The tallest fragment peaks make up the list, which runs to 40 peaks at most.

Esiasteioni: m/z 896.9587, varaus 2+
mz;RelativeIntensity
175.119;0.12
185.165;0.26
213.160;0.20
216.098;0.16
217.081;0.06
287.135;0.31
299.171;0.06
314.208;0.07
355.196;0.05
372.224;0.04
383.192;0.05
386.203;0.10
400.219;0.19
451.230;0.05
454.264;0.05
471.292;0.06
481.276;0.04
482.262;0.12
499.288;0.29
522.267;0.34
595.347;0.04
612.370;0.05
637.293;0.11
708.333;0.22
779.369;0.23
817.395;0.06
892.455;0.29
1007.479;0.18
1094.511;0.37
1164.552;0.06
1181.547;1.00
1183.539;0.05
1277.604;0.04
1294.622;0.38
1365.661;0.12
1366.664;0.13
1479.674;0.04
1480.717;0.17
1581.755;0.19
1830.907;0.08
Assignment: VITNALSSDLAADAFER 0.99
Chemical formula: C77H125N21O28
Explained intensity: 86%
Cleavages seen: 14 of 16
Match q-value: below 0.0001
Species: Sordaria macrospora
Measured neutral mass: 1791.903 Da
Annotated peaks: 1181.547 = y11 | 1294.622 = y12 | 1094.511 = y10 | 522.267 = y4 | 287.135 = y2-NH3 | 892.455 = y8 | 499.288 = b5 | 185.165 = a2 | 779.369 = y7 | 708.333 = y6 | 213.160 = b2 | 400.219 = int. ITNA | 1007.479 = y9 | 216.098 = int. TN | 1366.664 = y13 iso1 | 1365.661 = y13 | 175.119 = y1 | 482.262 = b5-NH3 | 637.293 = y5 | 386.203 = int. NALS | 314.208 = b3 | 471.292 = a5 | 299.171 = int. NAL | 612.370 = b6 | 451.230 = y3 | 1277.604 = y12-NH3 | 595.347 = b6-NH3 | 481.276 = b5-H2O

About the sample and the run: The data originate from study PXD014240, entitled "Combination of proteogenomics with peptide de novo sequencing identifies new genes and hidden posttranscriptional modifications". The sample comes from Sordaria macrospora. Recorded for this sample: strain: R19027 (wild type); genotype: wild type; genome: PRJNA391581; material: mycelium; time: 7 days; medium: BMM liquid medium; method: trypsin digestion, pH 8. Digest: trypsin.